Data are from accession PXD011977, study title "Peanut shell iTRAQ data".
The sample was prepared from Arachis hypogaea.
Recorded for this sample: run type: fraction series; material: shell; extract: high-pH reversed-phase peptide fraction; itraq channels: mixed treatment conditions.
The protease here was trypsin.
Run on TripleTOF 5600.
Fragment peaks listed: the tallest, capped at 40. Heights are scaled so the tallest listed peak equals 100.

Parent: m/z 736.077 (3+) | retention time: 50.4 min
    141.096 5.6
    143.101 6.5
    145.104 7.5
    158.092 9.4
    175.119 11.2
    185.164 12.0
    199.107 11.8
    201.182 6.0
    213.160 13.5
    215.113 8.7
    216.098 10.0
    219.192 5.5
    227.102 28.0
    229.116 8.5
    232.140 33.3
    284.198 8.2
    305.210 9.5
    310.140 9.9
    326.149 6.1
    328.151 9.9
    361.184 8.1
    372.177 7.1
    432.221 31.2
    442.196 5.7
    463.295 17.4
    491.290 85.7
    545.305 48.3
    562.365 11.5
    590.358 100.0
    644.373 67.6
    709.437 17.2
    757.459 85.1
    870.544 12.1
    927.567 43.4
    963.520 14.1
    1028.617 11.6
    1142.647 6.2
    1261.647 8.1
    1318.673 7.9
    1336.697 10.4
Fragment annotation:
175.119 y1+
232.140 y2+
361.184 y3+
432.221 y4+
545.305 y5+
644.373 y6+
757.459 y7+
870.544 y8+
927.567 y9+
1028.617 y10+
1142.647 y11+
491.290 b1+
590.358 b2+
963.520 b5+
1336.697 b9+
158.092 y1-NH3+
215.113 y2-NH3+
1261.647 b8-H2O+
1318.673 b9-H2O+
463.295 a1+
562.365 a2+
709.437 a3+
185.164 int. IV-CO
199.107 int. PE-CO
213.160 int. IV
216.098 int. TN
227.102 int. PE
284.198 int. GII
310.140 int. PET-H2O
328.151 int. PET
442.196 int. PETN
305.210 tag ion
Hits:
* (itraq8)-WVFPETNTGIIVLAEGR [99%]
Share of listed intensity explained: 94%
Bond coverage: 14 of 16
Protein match: Adenosylhomocysteinase (Ahy_B03g061767, A0A444ZRU7)
Location: 378-394
Neutral mass: 2205.209 Da